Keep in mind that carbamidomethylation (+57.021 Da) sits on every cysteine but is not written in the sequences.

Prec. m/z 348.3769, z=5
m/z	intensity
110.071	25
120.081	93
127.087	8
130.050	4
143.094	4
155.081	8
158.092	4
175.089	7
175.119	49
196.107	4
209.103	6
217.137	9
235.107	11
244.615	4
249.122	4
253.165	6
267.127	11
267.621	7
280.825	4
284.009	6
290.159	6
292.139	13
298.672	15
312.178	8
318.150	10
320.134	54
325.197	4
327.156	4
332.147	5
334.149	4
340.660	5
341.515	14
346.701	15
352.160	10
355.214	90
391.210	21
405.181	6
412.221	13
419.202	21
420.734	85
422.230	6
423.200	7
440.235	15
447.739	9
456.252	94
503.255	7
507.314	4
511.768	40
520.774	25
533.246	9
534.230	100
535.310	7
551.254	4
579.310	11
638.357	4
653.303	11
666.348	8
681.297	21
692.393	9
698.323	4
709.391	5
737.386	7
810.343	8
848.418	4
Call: QAHVDFEAMLRQHR [confident, 99%]
Mods: none; Calculated mass: 1736.8529 Da; Protein match: Splicing factor YJU2 (YJU2, Q9BW85); Protein positions: 164-177; Measured neutral mass: 1736.848 Da
Ions assigned: 175.119 (y_1); 312.178 (y_2); 440.235 (y_3); 298.672 (y_4(2+)); 355.214 (y_5(2+)); 420.734 (y_6(2+)); 280.825 (y_6(3+)); 456.252 (y_7(2+)); 520.774 (y_8(2+)); 551.254 (b_5); 698.323 (b_6); 158.092 (y_1-NH3); 579.310 (y_4-NH3); 290.159 (y_4-NH3(2+)); 692.393 (y_5-NH3); 346.701 (y_5-NH3(2+)); 412.221 (y_6-NH3(2+)); 447.739 (y_7-NH3(2+)); 511.768 (y_8-H2O(2+)); 320.134 (b_3-NH3); 419.202 (b_4-NH3); 533.246 (b_5-H2O); 534.230 (b_5-NH3); 267.127 (b_5-H2O(2+)); 267.621 (b_5-NH3(2+)); 681.297 (b_6-NH3); 340.660 (b_6-H2O(2+)); 810.343 (b_7-NH3); 405.181 (b_7-H2O(2+)); 209.103 (AH internal); 352.160 (HVD internal); 423.200 (AHVD internal); 535.310 (LRQH internal); 110.071 (immonium H); 120.081 (immonium F)

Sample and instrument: The sample analysed here came from Homo sapiens. Proteins were digested with trypsin. MS/MS fragmentation: HCD.